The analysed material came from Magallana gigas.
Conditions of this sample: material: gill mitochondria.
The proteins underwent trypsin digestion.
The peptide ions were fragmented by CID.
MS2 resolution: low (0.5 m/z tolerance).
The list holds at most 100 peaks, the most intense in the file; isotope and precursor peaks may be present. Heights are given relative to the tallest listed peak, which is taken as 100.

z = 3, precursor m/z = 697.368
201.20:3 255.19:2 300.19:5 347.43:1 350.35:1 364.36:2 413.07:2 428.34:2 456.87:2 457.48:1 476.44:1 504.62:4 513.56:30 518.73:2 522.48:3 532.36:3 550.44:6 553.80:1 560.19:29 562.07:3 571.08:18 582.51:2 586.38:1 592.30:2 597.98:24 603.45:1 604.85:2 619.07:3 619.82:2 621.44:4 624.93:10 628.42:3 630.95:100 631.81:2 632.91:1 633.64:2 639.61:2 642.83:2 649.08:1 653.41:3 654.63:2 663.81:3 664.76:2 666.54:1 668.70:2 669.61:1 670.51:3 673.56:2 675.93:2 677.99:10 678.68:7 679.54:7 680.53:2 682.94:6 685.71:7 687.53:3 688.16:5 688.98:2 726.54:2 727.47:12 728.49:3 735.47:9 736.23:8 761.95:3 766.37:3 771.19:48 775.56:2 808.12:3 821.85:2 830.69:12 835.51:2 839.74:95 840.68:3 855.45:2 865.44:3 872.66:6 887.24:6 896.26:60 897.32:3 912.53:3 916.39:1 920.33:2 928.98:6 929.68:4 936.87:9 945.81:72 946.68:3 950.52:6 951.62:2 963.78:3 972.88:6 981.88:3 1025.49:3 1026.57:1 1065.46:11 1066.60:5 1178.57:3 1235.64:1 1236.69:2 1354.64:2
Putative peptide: TVVIHADVDDLGKGGHELSK (confidence 99%)
Mods: none
Elemental formula: C90H148N26O31
Intensity explained: 79%
Cleavages seen: 15 of 19
Order not shown by the fragments: T1-V2, G12-K13, G15-H16, S19-K20
Ion assignments:
m/z 670.51: y6
m/z 727.47: y7
m/z 364.36: y7²⁺
m/z 912.53: y9
m/z 456.87: y9²⁺
m/z 1025.49: y10
m/z 513.56: y10²⁺
m/z 571.08: y11²⁺
m/z 628.42: y12²⁺
m/z 677.99: y13²⁺
m/z 735.47: y14²⁺
m/z 771.19: y15²⁺
m/z 839.74: y16²⁺
m/z 560.19: y16³⁺
m/z 896.26: y17²⁺
m/z 597.98: y17³⁺
m/z 945.81: y18²⁺
m/z 630.95: y18³⁺
m/z 201.20: b2
m/z 300.19: b3
m/z 550.44: b5
m/z 621.44: b6
m/z 950.52: b9
m/z 1065.46: b10
m/z 1178.57: b11
m/z 808.12: b16²⁺
m/z 872.66: b17²⁺
m/z 928.98: b18²⁺
m/z 653.41: y6-NH3
m/z 830.69: y16-H2O²⁺
m/z 624.93: y18-H2O³⁺
m/z 532.36: b5-H2O
m/z 936.87: y18-H2O²⁺ or y18-NH3²⁺
m/z 728.49: y7+i
m/z 951.62: b9+i
m/z 1026.57: y10+i
m/z 1066.60: b10+i